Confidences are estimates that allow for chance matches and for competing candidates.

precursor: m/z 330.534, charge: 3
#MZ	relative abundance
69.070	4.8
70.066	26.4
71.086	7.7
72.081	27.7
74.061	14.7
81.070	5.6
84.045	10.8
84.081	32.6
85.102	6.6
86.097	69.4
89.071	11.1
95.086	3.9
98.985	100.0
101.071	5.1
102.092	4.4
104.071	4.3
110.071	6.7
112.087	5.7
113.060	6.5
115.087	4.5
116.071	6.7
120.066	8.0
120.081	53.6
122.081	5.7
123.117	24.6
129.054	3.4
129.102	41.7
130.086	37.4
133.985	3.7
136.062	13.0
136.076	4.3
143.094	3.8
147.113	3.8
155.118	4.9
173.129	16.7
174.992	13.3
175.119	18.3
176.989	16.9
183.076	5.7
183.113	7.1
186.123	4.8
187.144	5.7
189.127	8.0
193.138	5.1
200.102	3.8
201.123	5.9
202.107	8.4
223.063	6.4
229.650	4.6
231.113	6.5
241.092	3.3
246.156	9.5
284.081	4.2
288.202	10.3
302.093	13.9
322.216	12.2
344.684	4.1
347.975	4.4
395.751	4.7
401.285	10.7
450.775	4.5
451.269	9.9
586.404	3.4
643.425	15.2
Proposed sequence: AQFGGKILR, high
Modifications: none
Formula: C45H76N14O11
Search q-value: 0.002
Source protein: PHD and RING finger domain-containing protein 1 (PHRF1, Q9P1Y6)
Protein's organism: Homo sapiens
Observed mass: 988.580 Da
Residues whose order the peaks leave open: A1-Q2, G5-K6
Fragment annotation: 84.045: immonium Q-17, 84.081: immonium K-17, 86.097: immonium L/I, 101.071: immonium Q, 112.087: immonium R-17, 120.081: immonium F, 175.119: y1, 183.076: b2-17, 200.102: b2, 288.202: y2, 322.216: y6(2+), 395.751: y7(2+), 401.285: y3, 451.269: y8-17(2+), 586.404: y5, 643.425: y6

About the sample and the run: The biological source of the sample is Homo sapiens. Conditions of this sample: material: kidney tumour tissue; clinical group: renal cell carcinoma; extract: HLA class I immunopeptides (W6/32 immunoprecipitation); fraction: 1. The experiment did not involve protease digestion of the sample. The instrument in this experiment was Q Exactive HF.